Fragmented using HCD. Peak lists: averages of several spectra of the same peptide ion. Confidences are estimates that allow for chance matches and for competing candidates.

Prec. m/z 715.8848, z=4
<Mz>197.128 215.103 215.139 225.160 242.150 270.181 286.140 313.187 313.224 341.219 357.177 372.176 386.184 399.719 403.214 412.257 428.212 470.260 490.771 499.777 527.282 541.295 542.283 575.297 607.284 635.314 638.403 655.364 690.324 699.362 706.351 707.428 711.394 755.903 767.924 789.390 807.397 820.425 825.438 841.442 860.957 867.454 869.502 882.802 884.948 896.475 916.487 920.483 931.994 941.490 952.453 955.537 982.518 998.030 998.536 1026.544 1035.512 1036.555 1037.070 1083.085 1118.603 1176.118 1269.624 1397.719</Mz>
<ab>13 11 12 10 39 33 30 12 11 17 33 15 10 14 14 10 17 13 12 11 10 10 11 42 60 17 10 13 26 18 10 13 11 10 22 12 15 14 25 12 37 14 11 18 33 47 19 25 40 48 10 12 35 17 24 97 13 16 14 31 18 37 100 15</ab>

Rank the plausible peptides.
LTGRPIC[Carbamidomethyl]VTAAADILRSLYVDTAPMR
Confidence: very strong
Competing matches: none in contention

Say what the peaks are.
y16^2+ = 896.48, y5 = 575.30, y17^2+ = 931.99, y15^2+ = 860.96, y18^2+ = 982.52, y6 = 690.32, y14^2+ = 825.44, y13^2+ = 767.92, y25^3+ = 916.49, y24^3+ = 882.80, y3 = 403.21, b7^2+ = 399.72, b2-18 = 197.13, b2 = 215.14, b9-18^2+ = 490.77, y7 = 789.39, int VD = 215.10, b9^2+ = 499.78, int RPIC[Carbamidomethyl] = 527.28, b6 = 638.40, y8 = 952.45, y3-17 = 386.18

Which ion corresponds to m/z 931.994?
The peak at m/z 931.994 is assigned to y17^2+, which represents the last 17 residues (AAADILRSLYVDTAPMR), charge 2+.

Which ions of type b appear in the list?
b2, b6, b7 and b9.